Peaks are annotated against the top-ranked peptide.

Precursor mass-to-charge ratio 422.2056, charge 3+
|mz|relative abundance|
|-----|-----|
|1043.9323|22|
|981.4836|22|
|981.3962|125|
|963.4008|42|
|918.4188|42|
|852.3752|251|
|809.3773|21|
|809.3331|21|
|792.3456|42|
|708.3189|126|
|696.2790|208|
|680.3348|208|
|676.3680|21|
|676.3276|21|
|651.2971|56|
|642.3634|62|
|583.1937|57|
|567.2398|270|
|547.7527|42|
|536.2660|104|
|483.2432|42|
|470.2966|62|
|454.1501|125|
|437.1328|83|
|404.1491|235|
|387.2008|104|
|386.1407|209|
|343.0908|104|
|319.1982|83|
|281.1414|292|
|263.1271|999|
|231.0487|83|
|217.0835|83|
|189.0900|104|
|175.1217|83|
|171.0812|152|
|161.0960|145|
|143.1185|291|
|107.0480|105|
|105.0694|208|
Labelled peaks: 143.1185 [a2] | 175.1217 [y1] | 547.7527 [y7(2+)] | 583.1937 [y2] | 696.2790 [y3] | 792.3456 [y4-NH3] | 809.3773 [y4] | 963.4008 [y6-H2O] | 981.3962 [y6]
ID: GLIGDIIC[+305.0682]R (prob. 75%)
Measured neutral mass: 1263.595 Da

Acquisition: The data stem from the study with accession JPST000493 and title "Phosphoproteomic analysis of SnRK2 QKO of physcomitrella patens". The digest was prepared with trypsin. Spectrometer: TripleTOF 5600.